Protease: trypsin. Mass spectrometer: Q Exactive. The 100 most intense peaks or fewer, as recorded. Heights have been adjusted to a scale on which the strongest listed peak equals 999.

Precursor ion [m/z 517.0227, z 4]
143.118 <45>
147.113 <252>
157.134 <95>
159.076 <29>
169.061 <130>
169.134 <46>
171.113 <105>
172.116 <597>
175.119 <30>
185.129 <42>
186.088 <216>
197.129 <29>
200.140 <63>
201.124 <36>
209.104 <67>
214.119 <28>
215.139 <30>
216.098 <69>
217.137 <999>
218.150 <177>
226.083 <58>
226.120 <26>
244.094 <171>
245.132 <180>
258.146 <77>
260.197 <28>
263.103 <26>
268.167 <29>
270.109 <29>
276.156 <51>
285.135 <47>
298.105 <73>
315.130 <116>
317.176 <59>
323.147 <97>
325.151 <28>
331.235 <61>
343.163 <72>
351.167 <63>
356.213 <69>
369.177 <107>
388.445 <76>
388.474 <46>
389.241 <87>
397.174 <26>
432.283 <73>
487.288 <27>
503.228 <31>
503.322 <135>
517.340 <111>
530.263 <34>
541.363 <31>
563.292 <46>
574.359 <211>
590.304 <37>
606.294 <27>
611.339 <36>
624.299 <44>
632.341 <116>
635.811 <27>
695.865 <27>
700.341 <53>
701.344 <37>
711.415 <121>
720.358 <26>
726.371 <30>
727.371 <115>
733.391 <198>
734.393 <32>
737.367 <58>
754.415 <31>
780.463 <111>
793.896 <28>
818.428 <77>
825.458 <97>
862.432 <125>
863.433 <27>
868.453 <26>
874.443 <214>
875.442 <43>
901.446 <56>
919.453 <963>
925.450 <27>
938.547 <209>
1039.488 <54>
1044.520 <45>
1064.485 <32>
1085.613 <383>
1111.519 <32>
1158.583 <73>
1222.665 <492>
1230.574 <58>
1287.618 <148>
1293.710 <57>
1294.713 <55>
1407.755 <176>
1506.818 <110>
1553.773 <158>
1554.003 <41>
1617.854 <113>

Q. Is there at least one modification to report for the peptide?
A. No, none.

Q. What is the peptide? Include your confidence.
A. MLANEVNAHFINHAATIAK
Chance of being right: 0.99

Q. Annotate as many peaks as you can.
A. [(217.137, "a2"), (1222.665, "y11"), (1085.613, "y10"), (147.113, "y1"), (574.359, "y6"), (938.547, "y9"), (245.132, "b2"), (218.150, "y2"), (1407.755, "y13"), (503.322, "y5"), (711.415, "y7"), (315.130, "int(ANE)"), (1617.854, "y15-18"), (1506.818, "y14"), (323.147, "int(NAH)"), (825.458, "y8"), (818.428, "y15^2"), (432.283, "y4"), (343.163, "int(NEV)"), (356.213, "y7^2"), (200.140, "y2-18"), (331.235, "y3"), (737.367, "b13-18^2"), (1293.710, "y12"), (1294.713, "y12 isotope"), (201.124, "y2-17"), (325.151, "int(NEV-18)"), (695.865, "y13-17^2")]
Likely co-fragmented peptide: IGETGWIEK [z=2] - b2 171.113, y2 276.156, y3 389.241, y5 632.341, y6 733.391, y7 862.432, y8 919.453